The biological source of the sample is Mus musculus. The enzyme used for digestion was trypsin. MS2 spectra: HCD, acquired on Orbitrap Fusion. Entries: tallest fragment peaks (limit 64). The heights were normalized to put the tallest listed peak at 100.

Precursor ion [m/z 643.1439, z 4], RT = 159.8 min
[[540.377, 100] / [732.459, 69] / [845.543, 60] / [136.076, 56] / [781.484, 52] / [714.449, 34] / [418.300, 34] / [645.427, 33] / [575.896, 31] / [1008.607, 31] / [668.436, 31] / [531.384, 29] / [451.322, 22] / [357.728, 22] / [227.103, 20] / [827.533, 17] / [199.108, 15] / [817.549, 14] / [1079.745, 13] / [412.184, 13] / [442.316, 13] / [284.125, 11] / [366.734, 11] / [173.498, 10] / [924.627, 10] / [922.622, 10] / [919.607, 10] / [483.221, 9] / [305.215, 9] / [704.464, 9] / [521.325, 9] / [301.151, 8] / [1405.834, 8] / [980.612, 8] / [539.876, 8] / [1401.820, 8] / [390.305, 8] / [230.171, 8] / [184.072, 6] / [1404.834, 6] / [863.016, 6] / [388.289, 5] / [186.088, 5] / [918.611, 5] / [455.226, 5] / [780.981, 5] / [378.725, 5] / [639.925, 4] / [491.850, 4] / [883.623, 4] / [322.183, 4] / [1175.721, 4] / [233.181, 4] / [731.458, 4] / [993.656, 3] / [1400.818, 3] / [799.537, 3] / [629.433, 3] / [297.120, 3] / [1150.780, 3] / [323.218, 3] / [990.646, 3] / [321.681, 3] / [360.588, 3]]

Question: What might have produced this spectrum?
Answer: [+304.2071]-LINSLYPEGQAPVK[+304.2071]K[+304.2071]
Confidence: secure, 99%

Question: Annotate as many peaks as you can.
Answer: Y immonium at 136.076; internal GQ at 186.088; internal PE-CO at 199.108; internal PE at 227.103; internal PEG at 284.125; cleaved tag at 305.215; y4+++ at 360.588; a1 at 390.305; internal PEGQ at 412.184; b1 at 418.300; y2++ at 442.316; y1 at 451.322; internal PEGQA at 483.221; y3++ at 491.850; y9+++ at 521.325; b2 at 531.384; y4++ at 540.377; y5++ at 575.896; internal PVK[+304.2071] at 629.433; y6++ at 639.925; b3 at 645.427; y7++ at 668.436; a4 at 704.464; b4-H2O at 714.449; b4 at 732.459; y9++ at 781.484; a5 at 817.549; b5-H2O at 827.533; b5 at 845.543; y10++ at 863.016; y2 at 883.623; a6 at 980.612; b6 at 1008.607; y4 at 1079.745; y5 at 1150.780

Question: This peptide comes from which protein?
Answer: Transgelin-2 (Tagln2, Q9WVA4), residues 65 to 79.

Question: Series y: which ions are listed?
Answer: y1, y2, y3, y4, y5, y6, y7, y9 and y10.

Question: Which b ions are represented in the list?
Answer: b1, b2, b3, b4, b5 and b6.